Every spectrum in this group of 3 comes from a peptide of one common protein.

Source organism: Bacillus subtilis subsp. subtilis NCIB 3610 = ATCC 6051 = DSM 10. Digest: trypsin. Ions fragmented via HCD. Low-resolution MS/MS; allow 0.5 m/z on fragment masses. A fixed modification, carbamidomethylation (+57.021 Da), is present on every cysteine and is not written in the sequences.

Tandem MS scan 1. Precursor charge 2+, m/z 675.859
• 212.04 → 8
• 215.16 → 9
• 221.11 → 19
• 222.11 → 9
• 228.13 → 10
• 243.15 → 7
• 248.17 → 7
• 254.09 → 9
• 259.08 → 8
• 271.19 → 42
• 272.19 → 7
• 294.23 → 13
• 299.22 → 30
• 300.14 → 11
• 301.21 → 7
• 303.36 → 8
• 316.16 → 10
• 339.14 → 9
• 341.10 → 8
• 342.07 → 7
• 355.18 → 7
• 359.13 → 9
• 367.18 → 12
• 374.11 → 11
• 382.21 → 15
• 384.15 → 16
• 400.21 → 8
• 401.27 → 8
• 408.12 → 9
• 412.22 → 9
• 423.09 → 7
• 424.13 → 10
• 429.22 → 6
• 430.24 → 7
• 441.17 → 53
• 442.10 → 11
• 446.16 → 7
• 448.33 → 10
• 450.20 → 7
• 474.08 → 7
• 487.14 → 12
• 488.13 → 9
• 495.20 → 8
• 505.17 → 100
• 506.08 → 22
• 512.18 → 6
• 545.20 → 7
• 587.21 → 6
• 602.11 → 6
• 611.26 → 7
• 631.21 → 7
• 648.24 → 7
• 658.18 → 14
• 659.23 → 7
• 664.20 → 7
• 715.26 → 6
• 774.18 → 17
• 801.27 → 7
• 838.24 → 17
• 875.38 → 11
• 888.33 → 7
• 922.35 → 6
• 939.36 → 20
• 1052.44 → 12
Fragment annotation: 294.23 = y2, 408.12 = y3, 505.17 = y4, 838.24 = y7, 939.36 = y8, 1052.44 = y9, 299.22 = b4, 412.22 = b5, 487.14 = y4-H2O, 922.35 = y8-NH3, 495.20 = b6-H2O, 715.26 = b8-H2O, 271.19 = a4, 384.15 = a5, 648.24 = a7, 658.18 = b7-H2O or y6-NH3, 506.08 = y4 M+1
First choice: AGGLLTYGIPNM(ox)K (confident, 99%)

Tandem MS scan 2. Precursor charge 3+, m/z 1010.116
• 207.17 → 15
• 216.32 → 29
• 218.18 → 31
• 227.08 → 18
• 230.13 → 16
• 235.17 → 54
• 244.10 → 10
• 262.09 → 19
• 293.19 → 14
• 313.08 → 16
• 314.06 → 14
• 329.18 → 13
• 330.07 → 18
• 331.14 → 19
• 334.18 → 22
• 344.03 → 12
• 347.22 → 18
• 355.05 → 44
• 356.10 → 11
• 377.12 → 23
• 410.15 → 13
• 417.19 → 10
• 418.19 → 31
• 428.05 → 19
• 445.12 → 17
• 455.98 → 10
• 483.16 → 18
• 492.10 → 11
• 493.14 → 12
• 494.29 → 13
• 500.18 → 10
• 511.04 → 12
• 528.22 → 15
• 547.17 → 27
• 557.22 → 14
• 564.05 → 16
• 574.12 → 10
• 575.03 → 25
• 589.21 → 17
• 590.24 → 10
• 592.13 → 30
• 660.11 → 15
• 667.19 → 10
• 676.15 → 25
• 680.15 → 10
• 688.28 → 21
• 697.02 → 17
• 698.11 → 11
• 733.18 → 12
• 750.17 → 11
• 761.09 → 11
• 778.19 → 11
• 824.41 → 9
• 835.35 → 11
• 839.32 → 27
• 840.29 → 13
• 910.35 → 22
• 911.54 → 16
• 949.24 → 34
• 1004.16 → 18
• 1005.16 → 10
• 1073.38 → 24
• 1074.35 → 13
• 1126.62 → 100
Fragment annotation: 218.18 = y2, 347.22 = y3, 418.19 = y4, 547.17 = y5, 676.15 = y6, 839.32 = y7, 910.35 = y8, 1073.38 = y9, 949.24 = y16^2, 331.14 = b3, 445.12 = b4, 592.13 = b5, 778.19 = b6, 733.18 = b12^2, 313.08 = b3-H2O, 428.05 = b4-NH3, 574.12 = b5-H2O, 840.29 = y7 M+1, 911.54 = y8 M+1, 1074.35 = y9 M+1
First choice: TNDNM(ox)WPEQPHVFTLEYAYEEAEAK (confident, 99%)

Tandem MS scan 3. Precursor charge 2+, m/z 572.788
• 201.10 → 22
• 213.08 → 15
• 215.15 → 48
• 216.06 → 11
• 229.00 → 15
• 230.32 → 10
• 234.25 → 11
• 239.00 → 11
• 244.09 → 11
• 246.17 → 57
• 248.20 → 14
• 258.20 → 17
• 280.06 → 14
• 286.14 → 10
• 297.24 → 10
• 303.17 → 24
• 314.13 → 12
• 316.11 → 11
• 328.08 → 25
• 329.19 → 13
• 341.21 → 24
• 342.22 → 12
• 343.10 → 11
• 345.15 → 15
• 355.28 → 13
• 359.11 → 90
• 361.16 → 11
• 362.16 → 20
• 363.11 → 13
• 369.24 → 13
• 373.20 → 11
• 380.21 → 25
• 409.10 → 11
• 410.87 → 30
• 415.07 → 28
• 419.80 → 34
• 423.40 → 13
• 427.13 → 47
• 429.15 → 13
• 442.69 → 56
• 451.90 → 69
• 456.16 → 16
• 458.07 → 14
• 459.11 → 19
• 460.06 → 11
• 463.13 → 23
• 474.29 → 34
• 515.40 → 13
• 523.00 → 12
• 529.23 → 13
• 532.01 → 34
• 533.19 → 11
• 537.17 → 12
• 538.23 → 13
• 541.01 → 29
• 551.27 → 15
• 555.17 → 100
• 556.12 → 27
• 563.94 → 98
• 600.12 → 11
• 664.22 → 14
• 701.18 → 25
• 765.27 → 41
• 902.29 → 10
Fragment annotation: 551.27 = y4, 664.22 = y5, 765.27 = y6, 902.29 = y7, 451.90 = y7^2, 380.21 = b3, 362.16 = b3-H2O, 215.15 = a2, 563.94 = precursor-H2O^2
First choice: ELHTIQM(ox)EK (probable, 95%)

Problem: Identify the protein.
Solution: Glutamate synthase [NADPH] small chain (gltB, O34399).

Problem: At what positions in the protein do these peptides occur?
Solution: AGGLLTYGIPNMK (187-199), TNDNMWPEQPHVFTLEYAYEEAEAK (333-357), ELHTIQMEK (382-390).

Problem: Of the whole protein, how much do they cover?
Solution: 47 of its 493 residues (10%).